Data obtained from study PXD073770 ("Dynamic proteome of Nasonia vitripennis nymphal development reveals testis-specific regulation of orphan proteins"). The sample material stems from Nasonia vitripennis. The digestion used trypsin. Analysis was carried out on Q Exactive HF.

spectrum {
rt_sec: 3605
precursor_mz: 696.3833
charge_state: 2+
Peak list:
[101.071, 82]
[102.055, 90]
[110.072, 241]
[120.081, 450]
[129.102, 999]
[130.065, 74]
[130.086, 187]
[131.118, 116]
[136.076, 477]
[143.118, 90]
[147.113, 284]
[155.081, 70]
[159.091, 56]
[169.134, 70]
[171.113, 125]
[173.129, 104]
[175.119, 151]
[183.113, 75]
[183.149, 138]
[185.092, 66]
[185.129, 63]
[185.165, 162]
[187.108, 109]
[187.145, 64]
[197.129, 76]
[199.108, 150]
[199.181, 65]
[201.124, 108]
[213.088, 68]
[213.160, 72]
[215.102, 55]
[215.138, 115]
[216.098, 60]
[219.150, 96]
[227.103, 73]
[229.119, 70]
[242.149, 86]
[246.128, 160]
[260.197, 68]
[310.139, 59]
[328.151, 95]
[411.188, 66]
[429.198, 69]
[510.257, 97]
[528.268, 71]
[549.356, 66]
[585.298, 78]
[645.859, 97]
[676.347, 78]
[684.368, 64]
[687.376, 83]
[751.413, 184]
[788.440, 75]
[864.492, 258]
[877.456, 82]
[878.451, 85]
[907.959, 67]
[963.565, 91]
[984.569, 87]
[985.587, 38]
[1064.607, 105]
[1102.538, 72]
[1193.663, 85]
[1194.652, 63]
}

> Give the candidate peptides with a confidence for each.
TPETVISDVFRK (99%)

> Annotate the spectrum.
129.10 [y1-H2O] | 120.08 [imm. F] | 147.11 [y1] | 864.49 [y7] | 130.09 [y1-NH3] | 751.41 [y6] | 199.11 [b2] | 171.11 [a2] | 1064.61 [y9] | 645.86 [y11²⁺] | 510.26 [b5-H2O] | 328.15 [b3] | 963.57 [y8] | 102.06 [imm. E] | 1193.66 [y10] | 687.38 [parent-H2O²⁺] | 528.27 [b5] | 429.20 [b4] | 549.36 [y4] | 411.19 [b4-H2O] | 310.14 [b3-H2O]

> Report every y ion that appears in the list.
y1, y4, y6, y7, y8, y9, y10 and y11.

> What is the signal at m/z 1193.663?
m/z 1193.663 is y10: the last 10 residues (ETVISDVFRK), charge 1+.